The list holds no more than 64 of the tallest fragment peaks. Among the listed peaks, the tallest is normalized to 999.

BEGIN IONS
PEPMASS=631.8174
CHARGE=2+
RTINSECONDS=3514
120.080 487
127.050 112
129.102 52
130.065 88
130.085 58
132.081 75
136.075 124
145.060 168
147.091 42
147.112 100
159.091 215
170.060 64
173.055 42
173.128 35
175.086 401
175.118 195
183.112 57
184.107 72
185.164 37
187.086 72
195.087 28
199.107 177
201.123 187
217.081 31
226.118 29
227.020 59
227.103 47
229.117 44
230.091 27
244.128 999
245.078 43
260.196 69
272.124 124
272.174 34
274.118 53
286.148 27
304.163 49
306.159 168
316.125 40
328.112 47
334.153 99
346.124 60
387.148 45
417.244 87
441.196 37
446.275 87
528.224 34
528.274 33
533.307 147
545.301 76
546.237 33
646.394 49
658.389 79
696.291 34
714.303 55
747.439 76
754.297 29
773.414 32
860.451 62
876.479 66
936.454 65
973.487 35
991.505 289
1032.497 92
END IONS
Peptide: (+57.02)-DVDETISWIK
Confidence in the match: more likely than not
Alternatives: D(+57.02)VDETISWIK, less likely
Taxon: Homo sapiens
Peak labels for the leading candidate: 147.112 [y1], 260.196 [y2], 446.275 [y3], 533.307 [y4], 646.394 [y5], 747.439 [y6], 876.479 [y7], 991.505 [y8], 173.055 [b1], 272.124 [b2], 387.148 [b3], 129.102 [y1-H2O], 130.085 [y1-NH3], 145.060 [a1], 244.128 [a2], 328.112 [DET-H2O internal], 346.124 [DET internal], 159.091 [imm W]

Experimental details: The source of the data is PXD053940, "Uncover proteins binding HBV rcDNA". The sample analysed here came from Homo sapiens. Conditions of this sample: strain: HepG2-NTCP-K7; material: cell extract; time: 5 min; extract: streptavidin bead pull-down, urea elution. Protease: trypsin. Peptides were fragmented with HCD and the spectra were recorded on Orbitrap Exploris 480.